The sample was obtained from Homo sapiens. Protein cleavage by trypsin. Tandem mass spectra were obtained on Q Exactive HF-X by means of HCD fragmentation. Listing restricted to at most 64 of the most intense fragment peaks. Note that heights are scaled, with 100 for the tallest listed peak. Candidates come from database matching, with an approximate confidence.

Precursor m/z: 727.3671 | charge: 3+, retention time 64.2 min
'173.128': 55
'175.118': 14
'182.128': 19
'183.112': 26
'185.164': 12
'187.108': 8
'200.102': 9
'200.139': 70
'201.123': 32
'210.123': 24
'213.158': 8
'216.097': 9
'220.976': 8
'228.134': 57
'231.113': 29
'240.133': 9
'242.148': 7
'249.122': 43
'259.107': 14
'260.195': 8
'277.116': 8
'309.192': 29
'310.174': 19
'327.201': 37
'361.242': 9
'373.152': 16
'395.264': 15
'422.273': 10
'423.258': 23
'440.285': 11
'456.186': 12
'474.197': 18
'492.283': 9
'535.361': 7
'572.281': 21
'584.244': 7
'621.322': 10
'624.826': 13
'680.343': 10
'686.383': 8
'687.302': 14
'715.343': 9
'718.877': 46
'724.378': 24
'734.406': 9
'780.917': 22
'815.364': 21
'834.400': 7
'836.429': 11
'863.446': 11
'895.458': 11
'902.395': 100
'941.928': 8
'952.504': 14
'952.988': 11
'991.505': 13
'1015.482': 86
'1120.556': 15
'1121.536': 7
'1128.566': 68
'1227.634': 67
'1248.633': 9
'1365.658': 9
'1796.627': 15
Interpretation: EFNTQLAQKEQELEMTIK [near certain]
Elemental formula: C94H154N24O33S; Monoisotopic mass: 2179.0831 Da; Species: Homo sapiens; Order taken from the database: E1-F2, T4-Q5, A7-Q8, I17-K18
Assignments:
m/z 249.122: a2
m/z 259.107: b2-H2O
m/z 260.195: y2
m/z 277.116: b2
m/z 361.242: y3
m/z 373.152: b3-H2O
m/z 474.197: b4-H2O
m/z 492.283: y4
m/z 621.322: y5
m/z 624.826: y10++
m/z 680.343: y11-NH3++
m/z 715.343: b6-H2O
m/z 724.378: y12++
m/z 734.406: y6
m/z 780.917: y13++
m/z 836.429: y14-NH3++
m/z 863.446: y7
m/z 895.458: y15++
m/z 952.504: y16++
m/z 991.505: y8
m/z 1120.556: y9
m/z 1248.633: y10
Probably co-isolated: QVVILSQDSFYR, 2+, precursor 727.88. Ions: y1 175.118, b2 228.134, b3 327.201, b4 440.285, y4 572.281, y5 687.302, y6 815.364, y7 902.395, y8 1015.482, y9 1128.566, y10 1227.634